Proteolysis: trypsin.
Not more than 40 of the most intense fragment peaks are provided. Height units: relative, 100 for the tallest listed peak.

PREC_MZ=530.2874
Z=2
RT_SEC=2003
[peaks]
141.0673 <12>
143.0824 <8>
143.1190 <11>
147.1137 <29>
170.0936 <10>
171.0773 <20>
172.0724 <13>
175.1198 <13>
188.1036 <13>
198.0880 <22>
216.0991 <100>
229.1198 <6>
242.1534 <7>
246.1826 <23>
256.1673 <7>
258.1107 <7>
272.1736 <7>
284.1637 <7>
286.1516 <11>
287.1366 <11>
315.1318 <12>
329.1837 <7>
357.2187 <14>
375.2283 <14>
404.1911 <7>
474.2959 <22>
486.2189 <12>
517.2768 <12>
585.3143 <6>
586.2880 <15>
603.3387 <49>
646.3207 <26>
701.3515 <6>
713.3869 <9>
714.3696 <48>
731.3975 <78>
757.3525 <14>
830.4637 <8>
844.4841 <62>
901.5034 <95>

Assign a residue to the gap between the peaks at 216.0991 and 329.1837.
They sit 113.0846 apart, and that matches leucine or isoleucine (L/I) (residue mass 113.0841).

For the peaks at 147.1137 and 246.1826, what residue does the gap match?
They sit 99.0689 apart, and that matches valine (V) (residue mass 99.0684).

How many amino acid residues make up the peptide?
9 residues long.

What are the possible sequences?
(+57.02)-TGLQEVEVK
Estimated probability: 90%

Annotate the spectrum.
216.0991	b2
901.5034	y8
731.3975	y6
844.4841	y7
603.3387	y5
714.3696	y6-NH3
147.1137	y1
246.1826	y2
198.0880	b2-H2O
474.2959	y4
586.2880	b5
357.2187	y3-H2O
375.2283	y3
188.1036	a2
486.2189	internal QEVE
713.3869	y6-H2O
329.1837	b3
258.1107	internal QE
242.1534	internal LQ
229.1198	internal EV